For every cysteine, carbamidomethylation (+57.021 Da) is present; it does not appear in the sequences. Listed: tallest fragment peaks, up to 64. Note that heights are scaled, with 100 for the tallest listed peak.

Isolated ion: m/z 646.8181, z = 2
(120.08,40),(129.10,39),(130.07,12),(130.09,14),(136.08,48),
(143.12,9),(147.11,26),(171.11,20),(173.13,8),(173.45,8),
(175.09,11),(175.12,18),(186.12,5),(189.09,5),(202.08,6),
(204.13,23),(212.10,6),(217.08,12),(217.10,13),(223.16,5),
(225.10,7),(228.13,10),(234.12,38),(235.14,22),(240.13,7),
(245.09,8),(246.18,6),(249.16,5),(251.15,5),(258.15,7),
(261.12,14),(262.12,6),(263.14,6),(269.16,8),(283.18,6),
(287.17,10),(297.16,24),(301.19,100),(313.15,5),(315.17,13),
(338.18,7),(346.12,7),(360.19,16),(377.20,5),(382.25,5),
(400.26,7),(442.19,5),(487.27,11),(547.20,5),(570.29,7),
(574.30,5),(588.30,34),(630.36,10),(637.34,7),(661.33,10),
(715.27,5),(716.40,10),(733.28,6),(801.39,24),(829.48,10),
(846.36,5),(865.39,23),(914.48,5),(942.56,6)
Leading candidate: LGGSIGM[Oxidation]SSWPGK
ID confidence: 0.99
Chemical formula: C56H89N15O18S | Calculated monoisotopic mass: 1291.6231 Da | Error: -1.1 ppm | Matched intensity: 46% | Backbone bonds with an ion: 10 of 12 | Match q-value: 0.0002 | Protein match: Large ribosomal subunit protein uL3 (rplC, Q8RIF5) | Precursor neutral mass: 1291.622 Da | Residues the ladder does not order: L1-G2, G6-M7
Peaks accounted for: 129.10 [y1-H2O], 130.09 [y1-NH3], 143.12 [a2], 147.11 [y1], 171.11 [b2], 186.12 [y2-H2O], 202.08 [int(GGS)], 204.13 [y2], 228.13 [b3], 240.13 [int(GSI-H2O)], 258.15 [int(GSI)], 283.18 [y3-H2O], 287.17 [a4], 297.16 [b4-H2O], 301.19 [y3], 315.17 [b4], 487.27 [y4], 574.30 [y5], 661.33 [y6], 801.39 [y8-CH4SO], 865.39 [y8], 914.48 [y9-CH4SO]
Likely interfering peptide: NFSEEYSHIIKPNTEK/3 at m/z 645.99, with 262.12 [b2], 377.20 [y3], 588.30 [y5], 716.40 [y6], 829.48 [y7], 942.56 [y8]

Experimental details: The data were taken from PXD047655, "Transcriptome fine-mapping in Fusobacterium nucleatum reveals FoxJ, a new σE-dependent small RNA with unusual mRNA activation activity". The material is from Fusobacterium nucleatum subsp. nucleatum ATCC 23726. Conditions of this sample: strain: ATCC 23726; material: cells; genome: NZ_CP028109.1. Protease used: trypsin. These are HCD spectra acquired on Orbitrap Fusion.